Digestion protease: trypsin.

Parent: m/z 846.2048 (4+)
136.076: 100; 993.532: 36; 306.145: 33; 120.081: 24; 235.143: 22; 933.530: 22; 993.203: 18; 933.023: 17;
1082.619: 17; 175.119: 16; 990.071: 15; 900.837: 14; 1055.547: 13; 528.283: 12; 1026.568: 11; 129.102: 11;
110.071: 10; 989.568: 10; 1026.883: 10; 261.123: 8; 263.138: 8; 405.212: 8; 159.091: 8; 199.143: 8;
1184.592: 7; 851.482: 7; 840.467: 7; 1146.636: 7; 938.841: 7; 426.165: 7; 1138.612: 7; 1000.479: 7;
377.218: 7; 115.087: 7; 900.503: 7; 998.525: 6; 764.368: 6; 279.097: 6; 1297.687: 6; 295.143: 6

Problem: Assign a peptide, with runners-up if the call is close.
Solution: AAYVYDFFLQWIGKGLLVLEGPKWFQHR
Posterior probability: 99%
Other contenders: none found

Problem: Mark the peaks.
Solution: 175.119 y1; 998.525 y7; 1055.547 y8; 528.283 y8++; 1184.592 y9; 1297.687 y10; 840.467 y14++; 933.023 y16++; 989.568 y17++; 1082.619 y18++; 1146.636 y19++; 851.482 y21+++; 900.503 y22+++; 938.841 y23+++; 993.203 y24+++; 306.145 b3; 405.212 b4; 993.532 b17++; 115.087 a2; 377.218 a4; 235.143 int YV-CO; 263.138 int YV; 279.097 int YD; 295.143 int FF; 426.165 int YDF; 110.071 imm. H; 120.081 imm. F; 136.076 imm. Y; 159.091 imm. W; 900.837 y22+++ 13C; 933.530 y16++ 13C; 990.071 y17++ 13C

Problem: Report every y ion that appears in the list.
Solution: y1, y7, y8, y9, y10, y14, y16, y17, y18, y19, y21, y22, y23 and y24.